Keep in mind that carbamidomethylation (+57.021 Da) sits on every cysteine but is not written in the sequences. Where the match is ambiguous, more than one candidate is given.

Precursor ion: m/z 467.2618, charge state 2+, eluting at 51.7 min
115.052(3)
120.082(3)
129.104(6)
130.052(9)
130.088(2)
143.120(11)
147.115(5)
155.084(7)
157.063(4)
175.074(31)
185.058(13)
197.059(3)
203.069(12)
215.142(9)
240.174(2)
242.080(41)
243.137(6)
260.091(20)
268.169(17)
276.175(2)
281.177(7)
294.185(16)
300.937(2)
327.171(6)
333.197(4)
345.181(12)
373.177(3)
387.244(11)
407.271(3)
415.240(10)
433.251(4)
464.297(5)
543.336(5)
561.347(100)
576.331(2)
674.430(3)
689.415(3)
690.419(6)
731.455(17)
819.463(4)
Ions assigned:
- 561.347: y5
- 242.080: b3-18
- 175.074: a2
- 260.091: b3
- 268.169: internal-GIP
- 731.455: y7
- 294.185: y2
- 185.058: b2-18
- 345.181: a4
- 203.069: b2
- 415.240: internal-PGLF
- 281.177: y5^2
- 155.084: internal-PG
- 129.104: y1-18
- 147.115: y1
- 464.297: y4
- 674.430: y6
- 407.271: y3
- 120.082: imm(F)
- 373.177: b4
- 130.088: y1-17
- 276.175: y2-18
Likeliest peptide: DSGIPGLFK
Assignment confidence: 99%
Share of listed intensity explained: 78% | Cleavages seen: 7 of 8 | Order not shown by the fragments: D1-S2

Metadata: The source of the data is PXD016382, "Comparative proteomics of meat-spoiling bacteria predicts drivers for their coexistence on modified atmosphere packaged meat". Sample details: material: bacterial cells; medium: meat simulation medium; time: exponential growth phase. The sample was digested using trypsin. Mass spectrometer Q Exactive HF-X, fragmentation HCD.